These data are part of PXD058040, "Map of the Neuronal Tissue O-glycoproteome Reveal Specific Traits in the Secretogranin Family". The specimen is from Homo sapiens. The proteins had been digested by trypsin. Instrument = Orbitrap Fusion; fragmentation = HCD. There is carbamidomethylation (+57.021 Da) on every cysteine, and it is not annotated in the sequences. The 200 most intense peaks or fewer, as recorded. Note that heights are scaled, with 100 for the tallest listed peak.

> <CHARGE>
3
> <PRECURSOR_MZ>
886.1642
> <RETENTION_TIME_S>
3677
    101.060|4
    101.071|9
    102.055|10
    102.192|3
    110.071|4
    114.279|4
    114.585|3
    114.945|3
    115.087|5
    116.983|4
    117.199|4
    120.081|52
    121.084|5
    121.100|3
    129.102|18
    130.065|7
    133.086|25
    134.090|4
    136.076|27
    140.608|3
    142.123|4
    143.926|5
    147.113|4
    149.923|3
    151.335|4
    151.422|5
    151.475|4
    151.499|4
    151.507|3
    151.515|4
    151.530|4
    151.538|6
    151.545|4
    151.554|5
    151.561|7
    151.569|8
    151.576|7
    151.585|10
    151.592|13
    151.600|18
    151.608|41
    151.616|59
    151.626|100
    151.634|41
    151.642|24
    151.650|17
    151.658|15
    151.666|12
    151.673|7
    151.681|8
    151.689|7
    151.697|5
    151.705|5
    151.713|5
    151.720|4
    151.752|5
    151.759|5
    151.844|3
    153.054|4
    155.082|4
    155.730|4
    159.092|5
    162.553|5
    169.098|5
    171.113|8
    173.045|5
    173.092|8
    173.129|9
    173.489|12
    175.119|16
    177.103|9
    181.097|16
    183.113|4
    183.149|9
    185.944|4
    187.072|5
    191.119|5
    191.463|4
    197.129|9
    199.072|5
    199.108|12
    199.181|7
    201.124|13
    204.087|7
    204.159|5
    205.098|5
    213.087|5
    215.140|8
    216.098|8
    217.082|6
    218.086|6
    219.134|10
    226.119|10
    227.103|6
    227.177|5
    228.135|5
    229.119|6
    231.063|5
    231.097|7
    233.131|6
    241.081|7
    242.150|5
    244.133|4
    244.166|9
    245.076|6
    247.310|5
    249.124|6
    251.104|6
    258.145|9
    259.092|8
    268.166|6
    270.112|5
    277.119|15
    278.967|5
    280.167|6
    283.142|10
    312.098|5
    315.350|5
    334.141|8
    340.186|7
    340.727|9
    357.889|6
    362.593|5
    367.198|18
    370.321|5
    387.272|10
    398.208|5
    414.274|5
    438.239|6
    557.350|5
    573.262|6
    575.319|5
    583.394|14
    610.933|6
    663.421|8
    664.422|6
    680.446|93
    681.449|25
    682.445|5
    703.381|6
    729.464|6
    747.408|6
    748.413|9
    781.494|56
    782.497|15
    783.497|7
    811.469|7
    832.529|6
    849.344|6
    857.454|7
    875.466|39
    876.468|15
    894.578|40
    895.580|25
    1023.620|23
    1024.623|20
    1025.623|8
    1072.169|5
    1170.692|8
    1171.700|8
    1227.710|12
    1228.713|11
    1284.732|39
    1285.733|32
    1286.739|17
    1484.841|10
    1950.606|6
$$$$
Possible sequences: {"ATLKM[Oxidation]SVQPTVSLGGFEITPPVVLR": 0.99}
Modifications: oxidation on M5; Precursor mass error: +1.4 ppm; Explained intensity: 40%; Cleavages seen: 15 of 24; From protein: Nucleophosmin (NPM1, P06748); Residues: 77-101; Taxon: Homo sapiens; Neutral mass: 2655.471 Da; Peptide ends: one end was not made by the enzyme; Residues the ladder does not order: A1-T2, L3-K4, M5-V7, P9-V11, S12-L13, P21-V22, V23-L24
Peak labels: y6 (680.45), y7 (781.49), Imm-F (120.08), y8 (894.58), b8 (875.47), y12 (1284.73), y12 13C (1285.73), y6 13C (681.45), y8 13C (895.58), y9 (1023.62), y9 13C (1024.62), y12 13C2 (1286.74), y1 (175.12), b8 13C (876.47), y7 13C (782.50), y5 (583.39), y11 (1227.71), y11 13C (1228.71), Imm-E (102.06), y14 (1484.84), y3 (387.27), SLG internal (258.15), Imm-Q (101.07), y6(2+) (340.73), y6-NH3 (663.42), y9 13C2 (1025.62), y10 (1170.69), y10 13C (1171.70), b2 (173.09), M[Oxidation]SV internal (334.14), b8-CH4SO (811.47), y7 13C2 (783.50), b8-H2O (857.45), b3-H2O (268.17), y6-NH3 13C (664.42), b7 (747.41), b8(2+) (438.24), b4 (414.27), LGG internal (228.14), Imm-F 13C (121.08), b2-H2O (155.08)